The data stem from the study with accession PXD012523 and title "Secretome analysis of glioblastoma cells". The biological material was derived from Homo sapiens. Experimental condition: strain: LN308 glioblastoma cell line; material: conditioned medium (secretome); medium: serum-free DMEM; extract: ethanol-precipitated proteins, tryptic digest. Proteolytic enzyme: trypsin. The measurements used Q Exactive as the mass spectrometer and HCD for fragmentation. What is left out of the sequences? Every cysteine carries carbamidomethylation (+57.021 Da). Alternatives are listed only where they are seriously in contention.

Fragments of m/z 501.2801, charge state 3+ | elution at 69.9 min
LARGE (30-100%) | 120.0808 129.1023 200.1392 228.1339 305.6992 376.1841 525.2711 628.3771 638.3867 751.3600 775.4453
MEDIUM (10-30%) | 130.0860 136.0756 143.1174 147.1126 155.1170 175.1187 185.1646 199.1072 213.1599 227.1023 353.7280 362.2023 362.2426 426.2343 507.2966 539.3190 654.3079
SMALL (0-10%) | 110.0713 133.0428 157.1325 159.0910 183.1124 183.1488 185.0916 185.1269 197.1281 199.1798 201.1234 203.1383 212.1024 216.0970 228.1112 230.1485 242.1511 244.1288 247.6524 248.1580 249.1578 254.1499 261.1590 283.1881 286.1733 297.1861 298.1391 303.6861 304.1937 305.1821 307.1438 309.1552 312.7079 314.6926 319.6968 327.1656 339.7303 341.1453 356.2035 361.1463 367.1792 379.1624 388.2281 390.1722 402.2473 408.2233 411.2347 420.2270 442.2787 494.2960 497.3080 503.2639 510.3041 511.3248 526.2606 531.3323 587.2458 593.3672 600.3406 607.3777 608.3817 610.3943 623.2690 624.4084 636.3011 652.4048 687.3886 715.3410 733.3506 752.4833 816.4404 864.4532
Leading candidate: (+26.02)-VGDKVLLPEYGGTK - highly likely
PTMs: an acetaldehyde adduct on the N-terminus | Monoisotopic mass: 1500.8188 Da | Explained intensity: 43% | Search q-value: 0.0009 | Organism: Homo sapiens | Neutral mass: 1500.818 Da | Residues whose order the peaks leave open: V1-G2, V5-L6
Assignments: 129.1023 = y1-H2O, 130.0860 = y1-NH3, 136.0756 = Imm-Y, 147.1126 = y1, 155.1170 = a2, 183.1124 = b2, 216.0970 = internal GGT, 230.1485 = y2-H2O, 248.1580 = y2, 254.1499 = b5-H2O^2, 298.1391 = b3, 305.1821 = y3, 319.6968 = b6^2, 362.2023 = y4, 367.1792 = y7-H2O^2, 376.1841 = y7^2, 379.1624 = internal YGGT, 408.2233 = b4-H2O, 426.2343 = b4, 507.2966 = b5-H2O, 525.2711 = y5, 610.3943 = a6, 636.3011 = y6-H2O, 638.3867 = b6, 654.3079 = y6, 733.3506 = y7-H2O, 751.3600 = y7